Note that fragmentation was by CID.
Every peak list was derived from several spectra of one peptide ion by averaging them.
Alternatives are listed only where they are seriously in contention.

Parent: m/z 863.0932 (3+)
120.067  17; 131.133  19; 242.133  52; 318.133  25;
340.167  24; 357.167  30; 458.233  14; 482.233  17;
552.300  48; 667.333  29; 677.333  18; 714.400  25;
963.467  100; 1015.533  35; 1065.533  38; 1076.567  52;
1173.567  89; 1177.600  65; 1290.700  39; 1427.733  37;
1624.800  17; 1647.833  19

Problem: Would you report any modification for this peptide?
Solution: Nope.

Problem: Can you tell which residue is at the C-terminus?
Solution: Arginine, written R.

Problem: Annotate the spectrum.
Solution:
- 552.300: y4
- 667.333: y5 +D
- 963.467: y8 +PQA
- 482.233: y8²⁺
- 1076.567: y9 +L
- 1177.600: y10 +T
- 1290.700: y11 +L
- 1427.733: y12 +H
- 714.400: y12²⁺
- 1647.833: y14 +GY
- 1065.533: y18²⁺
- 1173.567: y20²⁺ +DT
- 357.167: b3 +LQD
- 458.233: b4 +T
- 1624.800: b14
- 318.133: DTT internal

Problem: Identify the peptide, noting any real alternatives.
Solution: LQDTTFSFGYHLTLPQADMVFR
Certainty: firm

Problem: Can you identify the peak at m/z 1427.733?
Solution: m/z 1427.733, ion y12, the last 12 residues (HLTLPQADMVFR), charge 1+.

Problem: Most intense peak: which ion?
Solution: Peak at m/z 963.467, assigned y8: the last 8 residues (PQADMVFR), charge 1+.